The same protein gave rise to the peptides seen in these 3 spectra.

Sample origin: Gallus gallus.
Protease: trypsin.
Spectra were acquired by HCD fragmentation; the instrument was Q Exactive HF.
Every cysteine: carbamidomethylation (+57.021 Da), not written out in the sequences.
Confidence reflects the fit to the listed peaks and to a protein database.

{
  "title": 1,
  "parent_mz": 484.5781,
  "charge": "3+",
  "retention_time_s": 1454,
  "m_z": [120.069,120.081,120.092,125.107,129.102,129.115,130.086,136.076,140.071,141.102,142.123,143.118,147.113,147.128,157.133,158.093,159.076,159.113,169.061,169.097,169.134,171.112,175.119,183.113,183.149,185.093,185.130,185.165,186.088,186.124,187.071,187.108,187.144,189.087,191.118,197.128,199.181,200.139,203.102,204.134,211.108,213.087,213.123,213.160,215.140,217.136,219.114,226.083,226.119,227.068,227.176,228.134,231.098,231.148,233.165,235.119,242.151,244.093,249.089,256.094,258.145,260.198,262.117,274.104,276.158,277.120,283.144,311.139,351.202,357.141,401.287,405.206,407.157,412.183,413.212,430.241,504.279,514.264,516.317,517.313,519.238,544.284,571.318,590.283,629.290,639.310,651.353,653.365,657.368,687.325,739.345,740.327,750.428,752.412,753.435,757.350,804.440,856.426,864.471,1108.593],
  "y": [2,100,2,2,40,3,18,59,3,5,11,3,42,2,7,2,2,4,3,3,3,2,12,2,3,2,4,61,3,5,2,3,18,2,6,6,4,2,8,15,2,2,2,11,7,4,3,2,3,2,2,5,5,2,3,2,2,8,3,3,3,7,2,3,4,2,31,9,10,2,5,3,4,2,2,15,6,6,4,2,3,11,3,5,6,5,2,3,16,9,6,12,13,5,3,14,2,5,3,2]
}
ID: KFEVFNPANEEK (almost certain, 99%)
Annotation: y1 at 147.113; y2 at 276.158; y3++ at 203.102; y4 at 519.238; y5 at 590.283; y6 at 687.325; b3 at 405.206; b4 at 504.279; b5 at 651.353; y1-H2O at 129.102; y1-NH3 at 130.086; y2-H2O at 258.145; int. PANE at 412.183; immonium F at 120.081
Further peaks fit a co-eluting peptide: ITEGSVNPHDILR (3+), giving y1 at 175.119; b2 at 215.140; y3 at 401.287; y4 at 516.317; y6 at 750.428; y7 at 864.471

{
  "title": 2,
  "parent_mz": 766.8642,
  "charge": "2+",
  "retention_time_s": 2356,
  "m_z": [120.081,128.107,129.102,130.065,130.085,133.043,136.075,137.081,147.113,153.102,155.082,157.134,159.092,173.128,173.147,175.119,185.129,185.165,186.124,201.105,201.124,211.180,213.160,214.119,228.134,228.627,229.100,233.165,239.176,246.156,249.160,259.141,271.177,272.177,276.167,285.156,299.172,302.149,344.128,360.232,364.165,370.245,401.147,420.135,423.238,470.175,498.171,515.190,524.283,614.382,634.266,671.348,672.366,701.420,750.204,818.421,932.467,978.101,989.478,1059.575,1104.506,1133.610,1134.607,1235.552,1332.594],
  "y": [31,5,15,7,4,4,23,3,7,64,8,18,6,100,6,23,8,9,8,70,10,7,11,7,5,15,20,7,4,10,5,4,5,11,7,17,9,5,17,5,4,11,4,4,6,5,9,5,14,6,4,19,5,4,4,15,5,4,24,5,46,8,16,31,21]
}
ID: TVPMDGNFFTFTR (almost certain, 99%)
Annotation: y1 at 175.119; y2 at 276.167; y3 at 423.238; y4 at 524.283; y5 at 671.348; y6 at 818.421; y7 at 932.467; y8 at 989.478; y9 at 1104.506; y10 at 1235.552; y11 at 1332.594; b2 at 201.124; y2-NH3 at 259.141; a2 at 173.128; int. PM-CO at 201.105; int. PM at 229.100; int. PMD at 344.128; int. PMDG at 401.147; int. PMDGN at 515.190; immonium F at 120.081

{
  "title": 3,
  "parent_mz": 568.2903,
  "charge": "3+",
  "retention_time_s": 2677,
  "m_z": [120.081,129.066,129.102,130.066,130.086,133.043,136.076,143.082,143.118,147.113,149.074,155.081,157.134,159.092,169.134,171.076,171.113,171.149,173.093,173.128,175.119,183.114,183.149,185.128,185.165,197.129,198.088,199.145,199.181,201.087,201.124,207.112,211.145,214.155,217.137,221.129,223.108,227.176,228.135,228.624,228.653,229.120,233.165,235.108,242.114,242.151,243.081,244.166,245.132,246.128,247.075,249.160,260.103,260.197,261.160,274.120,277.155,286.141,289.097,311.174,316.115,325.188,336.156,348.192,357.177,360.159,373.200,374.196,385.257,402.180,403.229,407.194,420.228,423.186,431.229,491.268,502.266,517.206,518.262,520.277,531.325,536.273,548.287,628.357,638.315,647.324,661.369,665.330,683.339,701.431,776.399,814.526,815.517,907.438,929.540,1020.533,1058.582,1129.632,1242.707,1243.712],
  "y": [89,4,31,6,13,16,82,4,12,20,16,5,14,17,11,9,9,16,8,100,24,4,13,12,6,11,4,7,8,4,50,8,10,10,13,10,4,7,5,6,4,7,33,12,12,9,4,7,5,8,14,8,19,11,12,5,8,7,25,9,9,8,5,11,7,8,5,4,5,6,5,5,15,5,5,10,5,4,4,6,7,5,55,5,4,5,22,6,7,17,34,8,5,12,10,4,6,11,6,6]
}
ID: LFSTAYLMDLGACIK (almost certain, 99%)
Annotation: y1 at 147.113; y2 at 260.197; y3 at 420.228; y4 at 491.268; y5 at 548.287; y6 at 661.369; y7 at 776.399; y8 at 907.438; b2 at 261.160; b3 at 348.192; b5 at 520.277; b6 at 683.339; y1-H2O at 129.102; y1-NH3 at 130.086; b4-H2O at 431.229; b5-H2O at 502.266; b6-H2O at 665.330; a2 at 233.165; int. LGA at 242.151; int. DLG at 286.141; int. GAC at 289.097; int. FST at 336.156; int. DLGA at 357.177; int. LMD at 360.159; int. LGAC at 402.180; int. FSTA at 407.194; int. STAY at 423.186; immonium F at 120.081; immonium C(cam) at 133.043; immonium Y at 136.076

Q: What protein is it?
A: Aldehyde dehydrogenase 1A1 (ALDH1A1, P27463).

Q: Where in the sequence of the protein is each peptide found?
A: KFEVFNPANEEK (45-56), LFSTAYLMDLGACIK (122-136), TVPMDGNFFTFTR (152-164).

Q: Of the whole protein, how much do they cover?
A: 40 of the 509 residues, or 8%.